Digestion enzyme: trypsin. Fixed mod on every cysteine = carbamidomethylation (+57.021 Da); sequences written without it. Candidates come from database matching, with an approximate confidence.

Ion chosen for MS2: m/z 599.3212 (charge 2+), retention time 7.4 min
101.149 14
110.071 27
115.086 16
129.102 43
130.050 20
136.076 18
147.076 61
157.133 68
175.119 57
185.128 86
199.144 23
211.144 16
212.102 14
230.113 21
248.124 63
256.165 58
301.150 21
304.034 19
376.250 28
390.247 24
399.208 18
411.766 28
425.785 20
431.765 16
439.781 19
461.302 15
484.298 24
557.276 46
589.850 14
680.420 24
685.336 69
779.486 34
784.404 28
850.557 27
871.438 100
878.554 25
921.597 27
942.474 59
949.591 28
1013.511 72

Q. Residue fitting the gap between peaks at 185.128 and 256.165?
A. The observed gap, 71.037, agrees with the residue mass of alanine (A), 71.037.

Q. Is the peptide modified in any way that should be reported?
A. Nope.

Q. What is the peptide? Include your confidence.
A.
1) ALAASVQGTHSR, 0.99

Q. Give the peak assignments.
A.
ion	m/z
imm H	110.071
a2	157.133
y1	175.119
b2	185.128
internal AAS-H2O	212.102
internal AAS	230.113
b3	256.165
y3	399.208
y5	557.276
y6	685.336
y7	784.404
y8	871.438
y9	942.474
y10	1013.511

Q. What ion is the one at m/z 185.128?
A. Assignment for m/z 185.128: b2, i.e. the first 2 residues (AL), charge 1+.